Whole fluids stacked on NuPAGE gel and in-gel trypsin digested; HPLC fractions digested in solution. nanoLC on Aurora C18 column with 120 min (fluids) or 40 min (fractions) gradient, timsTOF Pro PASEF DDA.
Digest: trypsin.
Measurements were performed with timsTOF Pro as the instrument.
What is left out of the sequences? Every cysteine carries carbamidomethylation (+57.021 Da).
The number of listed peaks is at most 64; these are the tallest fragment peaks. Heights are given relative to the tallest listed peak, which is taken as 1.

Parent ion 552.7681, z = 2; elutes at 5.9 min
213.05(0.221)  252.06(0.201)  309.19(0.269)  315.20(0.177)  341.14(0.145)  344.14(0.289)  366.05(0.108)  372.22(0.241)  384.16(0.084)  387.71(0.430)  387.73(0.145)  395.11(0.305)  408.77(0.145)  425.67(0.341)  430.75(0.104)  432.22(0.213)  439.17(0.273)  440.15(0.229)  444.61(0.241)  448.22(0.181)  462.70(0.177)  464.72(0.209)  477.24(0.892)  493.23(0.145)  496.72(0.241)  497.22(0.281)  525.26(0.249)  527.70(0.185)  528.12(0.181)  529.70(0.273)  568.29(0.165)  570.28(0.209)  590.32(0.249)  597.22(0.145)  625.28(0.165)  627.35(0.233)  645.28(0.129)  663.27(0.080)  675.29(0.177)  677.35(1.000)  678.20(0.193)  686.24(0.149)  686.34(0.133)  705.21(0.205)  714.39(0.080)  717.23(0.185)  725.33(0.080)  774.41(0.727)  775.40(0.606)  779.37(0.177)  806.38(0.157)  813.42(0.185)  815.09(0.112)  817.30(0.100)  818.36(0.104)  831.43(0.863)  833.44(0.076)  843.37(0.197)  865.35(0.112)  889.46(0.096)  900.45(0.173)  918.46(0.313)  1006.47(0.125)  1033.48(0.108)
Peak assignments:
ion	m/z
y6	677.35
y4	477.24
y8	831.43
y7	774.41
y7++	387.71
y9	918.46
y5	590.32
b9	843.37
y8-H2O	813.42
y9-H2O	900.45
y10	1033.48
Matches: {"ADSGPSLQSSR": "99%"}
Calculated monoisotopic mass: 1103.5207 Da | Error: +0.8 ppm | Bond coverage: 8 of 10 | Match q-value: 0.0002 | Protein: Flocculation protein FLO11-like (LOC113109723, A0A6P6Q6Z3) | Residues whose order the peaks leave open: Q8-S9, S10-R11